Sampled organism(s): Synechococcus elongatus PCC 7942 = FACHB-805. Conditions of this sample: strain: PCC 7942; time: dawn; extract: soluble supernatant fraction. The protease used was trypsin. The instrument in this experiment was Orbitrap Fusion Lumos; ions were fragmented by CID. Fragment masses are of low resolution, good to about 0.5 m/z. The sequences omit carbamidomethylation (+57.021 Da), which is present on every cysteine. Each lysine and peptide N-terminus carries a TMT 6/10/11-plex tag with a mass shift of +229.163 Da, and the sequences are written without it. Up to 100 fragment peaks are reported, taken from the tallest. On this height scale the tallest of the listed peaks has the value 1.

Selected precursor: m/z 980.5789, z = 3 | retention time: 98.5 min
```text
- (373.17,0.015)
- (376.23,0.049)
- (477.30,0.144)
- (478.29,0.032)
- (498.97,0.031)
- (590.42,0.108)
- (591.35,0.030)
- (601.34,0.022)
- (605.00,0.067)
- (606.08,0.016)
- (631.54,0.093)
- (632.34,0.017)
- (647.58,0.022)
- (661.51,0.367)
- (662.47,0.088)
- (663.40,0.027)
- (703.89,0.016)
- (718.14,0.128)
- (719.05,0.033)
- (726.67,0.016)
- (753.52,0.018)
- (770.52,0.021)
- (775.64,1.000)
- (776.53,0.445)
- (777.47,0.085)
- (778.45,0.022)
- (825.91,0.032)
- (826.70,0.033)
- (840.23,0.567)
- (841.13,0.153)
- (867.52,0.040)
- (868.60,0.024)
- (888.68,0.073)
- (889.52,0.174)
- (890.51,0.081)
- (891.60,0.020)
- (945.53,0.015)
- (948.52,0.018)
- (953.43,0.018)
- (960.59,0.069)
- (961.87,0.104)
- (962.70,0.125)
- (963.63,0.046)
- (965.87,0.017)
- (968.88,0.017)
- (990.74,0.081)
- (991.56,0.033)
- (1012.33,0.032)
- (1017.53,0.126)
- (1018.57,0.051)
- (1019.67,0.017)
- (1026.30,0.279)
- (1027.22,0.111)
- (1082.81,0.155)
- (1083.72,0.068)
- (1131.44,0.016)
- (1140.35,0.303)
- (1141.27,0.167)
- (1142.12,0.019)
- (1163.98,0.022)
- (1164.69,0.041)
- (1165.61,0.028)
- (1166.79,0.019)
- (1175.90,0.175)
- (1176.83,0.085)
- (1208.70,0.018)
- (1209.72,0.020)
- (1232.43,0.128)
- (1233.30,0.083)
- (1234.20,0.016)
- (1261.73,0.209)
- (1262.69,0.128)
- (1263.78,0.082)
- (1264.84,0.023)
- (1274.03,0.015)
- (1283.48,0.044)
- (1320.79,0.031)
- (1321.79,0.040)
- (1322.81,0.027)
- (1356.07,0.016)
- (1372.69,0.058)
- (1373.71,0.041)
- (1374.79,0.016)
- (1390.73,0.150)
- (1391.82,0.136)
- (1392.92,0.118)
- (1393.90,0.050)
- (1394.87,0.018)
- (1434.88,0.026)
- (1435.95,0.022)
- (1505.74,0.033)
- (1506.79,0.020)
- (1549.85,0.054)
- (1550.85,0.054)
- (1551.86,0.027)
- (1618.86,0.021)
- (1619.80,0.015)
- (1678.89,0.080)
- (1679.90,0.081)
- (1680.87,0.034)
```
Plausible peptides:
* ALSIRPEVLILDEPFGALDAITK | 0.99
Monoisotopic mass: 2938.7149 Da
Intensity explained: 70%
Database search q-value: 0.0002
Precursor neutral mass: 2938.715 Da
Fragment matches:
mz,ion
775.64,b12^2+
840.23,b13^2+
661.51,y4
1140.35,b19^2+
1026.30,b17^2+
1261.73,y10
1175.90,b20^2+
889.52,y6
1082.81,b18^2+
1390.73,y11
477.30,y2
1391.82,y11 13C
718.14,b11^2+
1232.43,b21^2+
1262.69,y10 13C
1017.53,y8
590.42,y3
961.87,b15^2+
631.54,y10^2+
662.47,y4 13C
890.51,y6 13C
990.74,b16^2+
1679.90,b13 13C
1678.89,b13
888.68,b14^2+
960.59,y7
605.00,b9^2+
1550.85,b12 13C
1549.85,b12
1018.57,y8 13C
376.23,y1
1164.69,y9
867.52,b6
1321.79,b10
1505.74,y12
478.29,y2 13C
498.97,b7^2+
591.35,y3 13C
1165.61,y9 13C
1322.81,b10 13C
1434.88,b11
868.60,b6 13C
1435.95,b11 13C
770.52,b5
1618.86,y13
1506.79,y12 13C
1208.70,b9
1619.80,y13 13C